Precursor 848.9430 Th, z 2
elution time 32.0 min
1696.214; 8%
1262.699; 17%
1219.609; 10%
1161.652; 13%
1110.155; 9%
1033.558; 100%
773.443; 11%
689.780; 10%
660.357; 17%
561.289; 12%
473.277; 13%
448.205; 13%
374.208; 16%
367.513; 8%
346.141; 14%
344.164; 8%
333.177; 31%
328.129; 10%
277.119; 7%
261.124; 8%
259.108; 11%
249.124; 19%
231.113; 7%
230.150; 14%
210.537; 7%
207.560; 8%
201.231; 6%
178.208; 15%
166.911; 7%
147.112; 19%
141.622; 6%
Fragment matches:
* 147.112 = y1
* 230.150 = int. TK
* 249.124 = a2
* 259.108 = b2-H2O
* 261.124 = int. PY
* 277.119 = b2
* 333.177 = y3
* 346.141 = b3-H2O
* 374.208 = int. PYI
* 448.205 = y4
* 473.277 = int. PYIV
* 561.289 = y5
* 660.357 = y6
* 773.443 = y7
* 1033.558 = y9
* 1161.652 = y10
* 1262.699 = y11
Sequence: EFSATKPYIVIDGEK
Confidence in the match: high
Modified residues: none
Mass error: -0.3 ppm
Explained intensity: 74%
Bond coverage: 10 of 14
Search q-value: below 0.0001
Protein match: Protein translocase subunit SecA (secA, A5F9W6)
Order not fixed by the main ion series: E1-F2, S3-A4, P7-Y8, G13-E14

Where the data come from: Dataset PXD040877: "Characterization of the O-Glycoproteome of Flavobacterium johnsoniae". In terms of species, the sample is from Flavobacterium johnsoniae UW101. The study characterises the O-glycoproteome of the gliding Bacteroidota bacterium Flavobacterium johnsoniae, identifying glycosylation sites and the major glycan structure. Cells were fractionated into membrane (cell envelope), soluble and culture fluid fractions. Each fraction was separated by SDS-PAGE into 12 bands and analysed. Recorded for this sample: strain: UW101; extract: SDS-PAGE gel bands, trypsin digest. The enzyme used for digestion was trypsin. Acquisition instrument: Orbitrap Fusion Lumos.